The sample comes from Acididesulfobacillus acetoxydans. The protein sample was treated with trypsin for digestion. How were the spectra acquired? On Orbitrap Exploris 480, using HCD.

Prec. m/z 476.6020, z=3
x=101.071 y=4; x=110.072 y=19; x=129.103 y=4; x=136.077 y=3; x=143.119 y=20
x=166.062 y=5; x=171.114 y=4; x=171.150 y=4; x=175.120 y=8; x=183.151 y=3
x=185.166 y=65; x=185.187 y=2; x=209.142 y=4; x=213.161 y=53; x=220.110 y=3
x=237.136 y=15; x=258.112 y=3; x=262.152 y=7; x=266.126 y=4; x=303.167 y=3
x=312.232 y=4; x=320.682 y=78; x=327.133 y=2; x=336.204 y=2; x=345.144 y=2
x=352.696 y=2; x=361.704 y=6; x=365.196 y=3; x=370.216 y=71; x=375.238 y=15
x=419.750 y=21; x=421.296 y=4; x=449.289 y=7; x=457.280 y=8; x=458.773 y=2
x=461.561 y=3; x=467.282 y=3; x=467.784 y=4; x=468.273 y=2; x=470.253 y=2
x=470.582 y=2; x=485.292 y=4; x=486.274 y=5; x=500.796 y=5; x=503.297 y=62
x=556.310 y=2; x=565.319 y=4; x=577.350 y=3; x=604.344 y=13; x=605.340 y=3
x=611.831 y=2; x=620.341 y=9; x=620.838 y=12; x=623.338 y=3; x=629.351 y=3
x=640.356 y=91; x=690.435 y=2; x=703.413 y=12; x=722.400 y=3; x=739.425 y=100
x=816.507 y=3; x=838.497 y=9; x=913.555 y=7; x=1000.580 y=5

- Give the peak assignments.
  m/z 503.297: y4
m/z 604.344: y5
m/z 703.413: y6
m/z 816.507: y7
m/z 913.555: y8
m/z 457.280: y8 2+
m/z 1000.580: y9
m/z 500.796: y9 2+
m/z 565.319: y10 2+
m/z 629.351: y11 2+
m/z 171.114: b2
m/z 129.103: y1-H2O
m/z 486.274: y4-NH3
m/z 556.310: y10-H2O 2+
m/z 620.341: y11-H2O 2+
m/z 620.838: y11-NH3 2+
m/z 143.119: a2
m/z 327.133: int. QES-H2O
m/z 345.144: int. QES
m/z 101.071: Q immonium

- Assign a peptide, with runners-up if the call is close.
  AVQESPIVTERAK, probability 99%
Looks chimeric with: LVVHQLSR (2+), giving y1 175.120, b2 213.161, y2 262.152, b3 312.232, y3 375.238, b4 449.289, b5 577.350, y5 640.356, b6 690.435, y6 739.425, y7 838.497